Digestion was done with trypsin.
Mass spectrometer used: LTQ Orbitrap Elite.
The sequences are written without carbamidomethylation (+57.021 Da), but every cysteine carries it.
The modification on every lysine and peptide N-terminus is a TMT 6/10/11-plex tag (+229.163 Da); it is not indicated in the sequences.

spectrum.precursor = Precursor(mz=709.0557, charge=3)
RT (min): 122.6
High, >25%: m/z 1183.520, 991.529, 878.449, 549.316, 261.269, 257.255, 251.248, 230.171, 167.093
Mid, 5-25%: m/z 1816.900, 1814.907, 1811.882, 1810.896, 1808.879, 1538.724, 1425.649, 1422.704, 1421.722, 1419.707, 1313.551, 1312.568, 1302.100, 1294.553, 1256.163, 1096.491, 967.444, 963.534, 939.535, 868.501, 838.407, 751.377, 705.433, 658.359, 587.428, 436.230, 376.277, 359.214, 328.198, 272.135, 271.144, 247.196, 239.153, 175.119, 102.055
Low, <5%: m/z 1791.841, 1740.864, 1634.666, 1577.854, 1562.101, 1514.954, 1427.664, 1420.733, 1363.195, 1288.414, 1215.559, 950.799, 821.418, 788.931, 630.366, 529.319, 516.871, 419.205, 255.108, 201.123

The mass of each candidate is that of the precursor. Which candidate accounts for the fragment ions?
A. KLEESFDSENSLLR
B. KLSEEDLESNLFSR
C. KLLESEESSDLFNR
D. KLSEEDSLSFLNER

Choose C, KLLESEESSDLFNR. Number of matched b and y ions: 4 for A, 4 for B, 13 for C and 4 for D.

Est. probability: 99%
Peak labels: 230.171 -> cleaved tag | 549.316 -> y4+ | 1183.520 -> y10+ | 838.407 -> y7+ | 175.119 -> y1+ | 1312.568 -> y11+ | 1538.724 -> y13+ | 1425.649 -> y12+ | 967.444 -> y8+ | 272.135 -> y2-NH3+ | 587.428 -> b1+ | 436.230 -> y3+ | 1096.491 -> y9+ | 1294.553 -> y11-H2O+ | 751.377 -> y6+ | 102.055 -> E immonium | 788.931 -> b10++ | 419.205 -> y3-NH3+